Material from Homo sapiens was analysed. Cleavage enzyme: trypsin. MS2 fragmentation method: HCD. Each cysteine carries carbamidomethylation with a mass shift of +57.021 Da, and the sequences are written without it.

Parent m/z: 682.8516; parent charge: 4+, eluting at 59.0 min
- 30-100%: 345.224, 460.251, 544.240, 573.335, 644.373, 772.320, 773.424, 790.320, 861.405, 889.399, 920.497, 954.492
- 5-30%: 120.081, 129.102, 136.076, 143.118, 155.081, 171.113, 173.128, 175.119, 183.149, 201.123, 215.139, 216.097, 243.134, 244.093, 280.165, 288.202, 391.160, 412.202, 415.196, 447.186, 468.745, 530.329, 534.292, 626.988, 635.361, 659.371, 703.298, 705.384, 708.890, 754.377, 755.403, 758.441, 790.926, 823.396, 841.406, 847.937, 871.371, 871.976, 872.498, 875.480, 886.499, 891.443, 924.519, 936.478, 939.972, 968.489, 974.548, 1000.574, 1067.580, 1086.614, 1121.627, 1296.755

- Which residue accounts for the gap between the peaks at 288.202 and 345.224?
  The separation is 57.022, consistent with glycine (G) at residue mass 57.021.

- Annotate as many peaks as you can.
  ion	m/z
y1+ +R	175.119
y2+ +L	288.202
y3+ +G	345.224
y4+ +N[Deamidated]	460.251
y5+ +L	573.335
y6+ +A	644.373
y8+ +LE	886.499
y10+ +SL	1086.614
y12+ +PI	1296.755
y16++	871.976
y17++ +P	920.497
b6+	703.298
b8+ +SV	889.399
y7-H2O+	755.403
b7-H2O+	772.320
a8+	861.405
GL-CO internal	143.118
PG internal	155.081
GL internal	171.113
IS-CO internal	173.128
IS internal	201.123
LE-CO internal	215.139
TN internal	216.097
LE internal	243.134
PPGY internal	415.196
PGYE internal	447.186
PPGYE internal	544.240
imm. Y	136.076

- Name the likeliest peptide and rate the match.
  RETNSDSVPPGYEPISLLEALN[Deamidated]GLR, very strong, 99%

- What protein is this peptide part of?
  E3 ubiquitin-protein ligase MGRN1 (MGRN1, O60291), residues 375 to 399.

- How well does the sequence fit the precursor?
  The calculated value is m/z 682.8502, and the resulting error is +2.1 ppm.

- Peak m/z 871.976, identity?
  It is y16++ at m/z 871.976: the last 16 residues (PGYEPISLLEALNGLR), charge 2+.